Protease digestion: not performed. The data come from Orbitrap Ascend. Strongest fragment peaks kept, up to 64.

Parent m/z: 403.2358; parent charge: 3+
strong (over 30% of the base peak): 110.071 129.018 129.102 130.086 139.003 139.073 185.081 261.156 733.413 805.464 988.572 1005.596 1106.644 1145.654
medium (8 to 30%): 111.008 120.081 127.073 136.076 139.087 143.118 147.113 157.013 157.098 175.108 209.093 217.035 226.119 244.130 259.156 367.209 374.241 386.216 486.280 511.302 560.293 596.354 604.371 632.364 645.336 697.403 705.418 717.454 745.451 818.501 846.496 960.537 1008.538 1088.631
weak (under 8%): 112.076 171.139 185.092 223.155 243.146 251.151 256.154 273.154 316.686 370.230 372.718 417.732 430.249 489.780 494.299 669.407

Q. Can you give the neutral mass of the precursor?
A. 1206.686 Da, obtained as 3 × (m/z − 1.00728).

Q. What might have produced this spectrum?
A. TTQRPLHINK, firm, 98%

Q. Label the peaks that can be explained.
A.
110.071 immonium H
129.102 y1-H2O+
130.086 y1-NH3+
147.113 y1+
175.108 a2+
185.092 b2-H2O+
243.146 y2-H2O+
256.154 y4++
261.156 y2+
374.241 y3+
386.216 int(TQR)
417.732 b7++
511.302 y4+
669.407 a6+
697.403 b6+
988.572 y8-NH3+
1005.596 y8+
1088.631 y9-H2O+
1106.644 y9+

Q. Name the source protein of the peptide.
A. Voltage-dependent L-type calcium channel subunit alpha-1C (CACNA1C, Q13936), residues 1771 to 1780.